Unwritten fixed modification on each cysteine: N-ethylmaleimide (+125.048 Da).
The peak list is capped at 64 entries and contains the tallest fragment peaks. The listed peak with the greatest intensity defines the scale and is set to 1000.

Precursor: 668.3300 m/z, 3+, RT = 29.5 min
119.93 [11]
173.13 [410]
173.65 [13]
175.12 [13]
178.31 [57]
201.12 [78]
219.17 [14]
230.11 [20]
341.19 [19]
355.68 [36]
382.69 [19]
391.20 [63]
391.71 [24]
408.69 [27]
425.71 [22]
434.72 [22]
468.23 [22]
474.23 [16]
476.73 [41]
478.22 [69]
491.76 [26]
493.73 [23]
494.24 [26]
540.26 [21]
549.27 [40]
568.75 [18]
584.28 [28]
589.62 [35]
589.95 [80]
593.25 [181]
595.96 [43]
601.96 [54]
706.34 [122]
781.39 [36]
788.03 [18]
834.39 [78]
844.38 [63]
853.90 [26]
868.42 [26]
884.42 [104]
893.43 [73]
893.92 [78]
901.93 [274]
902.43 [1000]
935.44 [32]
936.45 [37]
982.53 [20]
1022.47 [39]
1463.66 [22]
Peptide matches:
1) SLPSRPASNASTQIDSSER, fair
2) SLPSRPASNASTQLDSSER, speculative
Mass alone cannot separate the I and L versions.
Measured neutral mass: 2001.968 Da
Peak annotations for the leading candidate:
a2	173.13
y17++	901.93
y5	593.25
y6	706.34
b2	201.12
y7	834.39
y17-NH3++	893.43
y4	478.22
y3	391.20
y9	1022.47
y8 isotope	936.45
y8	935.44
y7-H2O++	408.69
y8++	468.23
int(TQ)	230.11
y1	175.12

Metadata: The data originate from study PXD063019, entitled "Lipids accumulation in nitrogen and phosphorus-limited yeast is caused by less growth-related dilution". Organisms in this study: Yarrowia lipolytica and Rhodotorula toruloides. The sample: strain: IFO0880; material: cells; method: label-free data-dependent acquisition, Orbitrap Fusion Lumos. The digest was prepared with trypsin. The fragments were produced by HCD.